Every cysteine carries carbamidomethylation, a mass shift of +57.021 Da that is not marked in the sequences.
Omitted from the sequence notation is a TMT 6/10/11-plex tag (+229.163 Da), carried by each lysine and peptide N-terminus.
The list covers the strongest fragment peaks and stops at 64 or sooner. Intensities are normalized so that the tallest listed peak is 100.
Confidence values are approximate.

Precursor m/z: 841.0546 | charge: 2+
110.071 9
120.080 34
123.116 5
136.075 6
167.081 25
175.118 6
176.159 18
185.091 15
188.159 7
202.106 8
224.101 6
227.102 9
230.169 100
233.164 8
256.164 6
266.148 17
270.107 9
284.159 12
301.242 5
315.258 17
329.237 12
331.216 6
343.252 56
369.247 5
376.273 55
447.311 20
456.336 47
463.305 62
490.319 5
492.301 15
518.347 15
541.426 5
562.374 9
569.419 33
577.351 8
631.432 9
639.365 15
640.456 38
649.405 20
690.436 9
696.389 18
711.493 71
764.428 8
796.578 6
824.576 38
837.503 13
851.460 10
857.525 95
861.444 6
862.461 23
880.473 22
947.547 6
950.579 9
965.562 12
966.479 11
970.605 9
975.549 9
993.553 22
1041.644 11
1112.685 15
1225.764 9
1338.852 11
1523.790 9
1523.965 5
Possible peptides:
* ILIAAIPEIAAK (confidence 99%)
Formula: C74[13C]8H143N15[15N]2O19; Monoisotopic mass: 1680.0955 Da; Share of listed intensity explained: 56%; Bonds covered: 10 of 11; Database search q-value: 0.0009; Protein match: S-methyl-5'-thioadenosine phosphorylase (v1g214799, A7SN31); Location: 246-257
Peaks accounted for: 227.102 (int(PE)); 230.169 (tag ion); 256.164 (int(IAA)); 315.258 (a1); 343.252 (b1); 369.247 (int(LIAA)); 376.273 (y1); 447.311 (y2); 456.336 (b2); 518.347 (y3); 541.426 (a3); 569.419 (b3); 631.432 (y4); 640.456 (b4); 711.493 (b5); 796.578 (a6); 824.576 (b6); 857.525 (y6); 970.605 (y7); 1041.644 (y8); 1112.685 (y9); 1225.764 (y10); 1338.852 (y11)

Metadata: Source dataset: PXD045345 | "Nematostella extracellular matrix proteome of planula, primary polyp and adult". The sample was obtained from Nematostella vectensis. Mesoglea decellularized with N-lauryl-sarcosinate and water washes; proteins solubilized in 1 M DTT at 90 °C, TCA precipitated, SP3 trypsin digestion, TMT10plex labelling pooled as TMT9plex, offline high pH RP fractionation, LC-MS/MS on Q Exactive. Enzymatic digestion was performed using trypsin. Mass spectrometer used: Q Exactive.